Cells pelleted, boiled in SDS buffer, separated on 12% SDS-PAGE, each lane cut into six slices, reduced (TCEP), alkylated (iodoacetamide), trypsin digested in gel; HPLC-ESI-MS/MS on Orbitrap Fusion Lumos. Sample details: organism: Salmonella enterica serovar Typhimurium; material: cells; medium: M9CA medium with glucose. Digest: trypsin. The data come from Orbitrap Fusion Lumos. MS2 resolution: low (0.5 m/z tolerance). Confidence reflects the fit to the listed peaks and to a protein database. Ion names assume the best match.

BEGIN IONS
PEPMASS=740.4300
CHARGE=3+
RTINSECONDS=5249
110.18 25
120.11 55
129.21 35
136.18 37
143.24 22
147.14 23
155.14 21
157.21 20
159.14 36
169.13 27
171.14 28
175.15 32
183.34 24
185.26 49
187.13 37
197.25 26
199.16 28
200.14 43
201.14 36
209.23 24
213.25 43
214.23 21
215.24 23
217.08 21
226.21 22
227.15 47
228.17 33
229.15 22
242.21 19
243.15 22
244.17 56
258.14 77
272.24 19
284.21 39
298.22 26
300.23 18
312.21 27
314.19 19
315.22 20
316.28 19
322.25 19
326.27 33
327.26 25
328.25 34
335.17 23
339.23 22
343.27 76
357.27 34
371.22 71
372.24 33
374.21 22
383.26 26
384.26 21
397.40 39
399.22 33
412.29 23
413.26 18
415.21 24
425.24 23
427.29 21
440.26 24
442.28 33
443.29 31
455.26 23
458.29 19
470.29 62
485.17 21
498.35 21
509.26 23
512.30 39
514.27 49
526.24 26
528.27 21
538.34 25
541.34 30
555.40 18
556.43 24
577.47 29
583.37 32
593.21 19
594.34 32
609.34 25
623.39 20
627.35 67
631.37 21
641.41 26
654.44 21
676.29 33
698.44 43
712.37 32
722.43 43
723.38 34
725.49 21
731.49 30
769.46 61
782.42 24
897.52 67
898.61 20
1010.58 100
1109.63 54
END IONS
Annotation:
- y1, 175.15
- a2, 199.16
- b2, 227.15
- b3, 284.21
- y3, 371.22
- b4, 397.40
- y4-NH3, 425.24
- y4, 442.28
- y5-H2O, 538.34
- y10++, 555.40
- y14++, 769.46
- y10, 1109.63
Call: LLGLGNNLLMARQGLVNAPVR
Posterior probability: 0.99
Chemical formula: C97H171N31O26S; Calculated mass: 2218.2732 Da; Precursor error: -2.3 ppm; Share of listed intensity explained: 15%; Backbone bonds with an ion: 8 of 20; Observed mass: 2218.268 Da; Order taken from the database: G5-N7, L8-A11, R12-N17, P19-V20